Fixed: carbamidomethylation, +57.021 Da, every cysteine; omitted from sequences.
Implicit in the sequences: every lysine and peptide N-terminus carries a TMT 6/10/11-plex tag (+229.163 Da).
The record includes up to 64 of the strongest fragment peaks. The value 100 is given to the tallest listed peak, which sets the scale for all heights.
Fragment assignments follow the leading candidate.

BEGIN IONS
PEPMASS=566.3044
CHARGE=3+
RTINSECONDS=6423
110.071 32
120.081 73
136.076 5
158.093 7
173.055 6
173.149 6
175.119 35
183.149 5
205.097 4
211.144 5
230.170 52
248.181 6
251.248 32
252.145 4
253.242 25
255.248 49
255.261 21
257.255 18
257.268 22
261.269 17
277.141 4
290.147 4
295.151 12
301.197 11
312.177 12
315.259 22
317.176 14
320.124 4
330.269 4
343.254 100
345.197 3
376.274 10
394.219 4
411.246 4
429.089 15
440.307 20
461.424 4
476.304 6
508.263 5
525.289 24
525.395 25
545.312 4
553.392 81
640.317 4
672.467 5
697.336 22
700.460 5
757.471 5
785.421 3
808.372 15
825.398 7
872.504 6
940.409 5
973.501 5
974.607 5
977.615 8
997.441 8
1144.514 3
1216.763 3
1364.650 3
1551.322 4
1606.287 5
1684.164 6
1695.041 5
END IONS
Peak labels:
175.12 → y1+
312.18 → y2+
411.25 → y3+
525.29 → y4+
640.32 → y5+
697.34 → y6+
825.40 → y7+
997.44 → y9+
1144.51 → y10+
343.25 → b1+
440.31 → b2+
553.39 → b3+
700.46 → b4+
872.50 → b6+
158.09 → y1-NH3+
295.15 → y2-NH3+
394.22 → y3-NH3+
508.26 → y4-NH3+
808.37 → y7-NH3+
315.26 → a1+
525.40 → a3+
672.47 → a4+
173.06 → int. GD
183.15 → int. PL-CO
205.10 → int. FG
211.14 → int. PL
320.12 → int. FGD
110.07 → H immonium
120.08 → F immonium
230.17 → whole tag
Best match: LPLFGDQGDNVHR
Assignment confidence: 99%
Elemental formula: C72[13C]4H118N21[15N]O22
Mass error: +1.1 ppm
Order not shown by the fragments: G5-D6

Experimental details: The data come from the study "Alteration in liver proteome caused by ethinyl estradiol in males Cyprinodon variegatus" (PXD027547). Organism: Cyprinodon variegatus. The digest was prepared with trypsin. Mass spectrometer used: LTQ Orbitrap Elite.